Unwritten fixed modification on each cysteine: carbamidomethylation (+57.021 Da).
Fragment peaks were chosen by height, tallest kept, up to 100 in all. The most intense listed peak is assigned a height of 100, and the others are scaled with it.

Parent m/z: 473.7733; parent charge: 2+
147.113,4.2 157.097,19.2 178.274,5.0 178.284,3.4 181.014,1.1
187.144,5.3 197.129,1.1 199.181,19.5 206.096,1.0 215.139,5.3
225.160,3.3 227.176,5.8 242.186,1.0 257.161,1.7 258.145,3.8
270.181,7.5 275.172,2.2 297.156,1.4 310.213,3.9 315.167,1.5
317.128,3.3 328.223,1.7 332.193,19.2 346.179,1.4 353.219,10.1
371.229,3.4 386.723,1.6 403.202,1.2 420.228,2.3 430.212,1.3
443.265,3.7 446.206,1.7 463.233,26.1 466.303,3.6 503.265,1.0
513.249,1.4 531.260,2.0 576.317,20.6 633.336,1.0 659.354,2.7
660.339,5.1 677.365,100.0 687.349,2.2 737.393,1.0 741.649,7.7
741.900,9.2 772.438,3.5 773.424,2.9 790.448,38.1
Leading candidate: (+43.01)-LITLMGQK
Confidence: 85%
Formula: C41H75N11O12S; Monoisotopic mass: 945.5317 Da; Explained intensity: 81%; Bond coverage: 7 of 7
Fragment annotation: y1 at 147.113, y2 at 275.172, y3 at 332.193, y4 at 463.233, y5 at 576.317, y6 at 677.365, y7 at 790.448, b1 at 157.097, b2 at 270.181, b3 at 371.229, y2-18 at 257.161, y2-17 at 258.145, y3-17 at 315.167, y4-17 at 446.206, y6-18 at 659.354, y6-17 at 660.339, y7-18 at 772.438, y7-17 at 773.424, y7-18^2+ at 386.723, b3-18 at 353.219, b4-18 at 466.303, a2 at 242.186, internal IT-28 at 187.144, internal IT-18 at 197.129, internal IT at 215.139, internal ITL-18 at 310.213, internal MGQ at 317.128, internal ITL at 328.223, internal TLM at 346.179, internal TLMG at 403.202, internal LMGQ at 430.212

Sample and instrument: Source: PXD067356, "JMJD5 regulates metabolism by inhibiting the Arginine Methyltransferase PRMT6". The study covers Homo sapiens and Mus musculus. Sample conditions: genotype: JMJD5 catalytically dead mutant. For digestion, trypsin was used. Fragmentation: HCD; instrument: Orbitrap Fusion Lumos.